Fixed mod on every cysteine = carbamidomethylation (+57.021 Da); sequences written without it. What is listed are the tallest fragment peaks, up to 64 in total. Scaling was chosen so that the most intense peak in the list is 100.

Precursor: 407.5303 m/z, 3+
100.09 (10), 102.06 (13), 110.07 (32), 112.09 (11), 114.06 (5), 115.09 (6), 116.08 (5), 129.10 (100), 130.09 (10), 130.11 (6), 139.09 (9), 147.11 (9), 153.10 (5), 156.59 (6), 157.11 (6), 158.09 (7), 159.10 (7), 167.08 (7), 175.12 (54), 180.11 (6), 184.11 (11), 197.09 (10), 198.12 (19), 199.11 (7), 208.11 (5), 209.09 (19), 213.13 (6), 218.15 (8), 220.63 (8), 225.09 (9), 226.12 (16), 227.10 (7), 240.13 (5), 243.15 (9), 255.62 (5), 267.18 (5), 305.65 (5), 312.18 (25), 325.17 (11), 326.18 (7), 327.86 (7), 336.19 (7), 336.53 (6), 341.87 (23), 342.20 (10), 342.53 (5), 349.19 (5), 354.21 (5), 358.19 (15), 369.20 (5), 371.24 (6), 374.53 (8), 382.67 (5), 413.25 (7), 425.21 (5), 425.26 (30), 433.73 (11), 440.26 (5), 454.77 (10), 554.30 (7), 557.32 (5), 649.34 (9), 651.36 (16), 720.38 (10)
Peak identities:
y1-H2O+: 157.11
y1-NH3+: 158.09
y1+: 175.12
y3++: 226.12
b2-NH3+: 243.15
b5-H2O++: 312.18
y5-H3PO4++: 325.17
y5-H3PO4+: 649.34
Leading candidate: KMTLS(+79.97)EIYR
Reliability: 80%
Other possibilities: KMT(+79.97)LSEIYR, probability 15%
Organism: Homo sapiens; Observed mass: 1219.569 Da

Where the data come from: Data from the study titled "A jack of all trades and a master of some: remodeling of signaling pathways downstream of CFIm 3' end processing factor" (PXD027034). Derived from Homo sapiens. Recorded for this sample: material: cultured cells (cell line). Acquisition was done on Q Exactive HF. Fragment masses are of low resolution, good to about 0.5 m/z.